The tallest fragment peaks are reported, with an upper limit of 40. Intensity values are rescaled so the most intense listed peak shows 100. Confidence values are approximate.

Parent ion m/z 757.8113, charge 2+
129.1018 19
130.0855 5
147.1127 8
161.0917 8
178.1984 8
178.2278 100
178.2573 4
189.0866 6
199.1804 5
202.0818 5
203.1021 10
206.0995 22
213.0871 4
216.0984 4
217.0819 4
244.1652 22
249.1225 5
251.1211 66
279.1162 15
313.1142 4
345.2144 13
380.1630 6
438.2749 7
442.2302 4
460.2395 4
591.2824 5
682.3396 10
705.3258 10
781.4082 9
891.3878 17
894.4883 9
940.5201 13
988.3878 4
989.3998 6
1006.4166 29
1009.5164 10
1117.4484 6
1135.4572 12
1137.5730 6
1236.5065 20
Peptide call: MFTEDGENMDTPK [firm, 99%]
Mods: none
Calculated mass: 1513.6065 Da
Matched intensity: 54%
Bond coverage: 10 of 12
Residues whose order the peaks leave open: M1-F2, G6-E7
Fragment assignments: 129.1018 is y1-H2O; 130.0855 is y1-NH3; 147.1127 is y1; 189.0866 is int. DT-CO; 217.0819 is int. DT; 244.1652 is y2; 249.1225 is int. FT; 251.1211 is a2; 279.1162 is b2; 345.2144 is y3; 380.1630 is b3; 442.2302 is y4-H2O; 460.2395 is y4; 591.2824 is y5; 705.3258 is y6; 891.3878 is y8; 989.3998 is y9-NH3; 1006.4166 is y9; 1117.4484 is y10-H2O; 1135.4572 is y10; 1236.5065 is y11

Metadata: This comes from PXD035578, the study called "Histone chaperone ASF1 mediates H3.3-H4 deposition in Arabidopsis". Sample origin: Arabidopsis thaliana. Recorded for this sample: strain: Col-0; method: IP-MS, 140 min gradient, Orbitrap. Digest: trypsin. Fragmentation was done with HCD.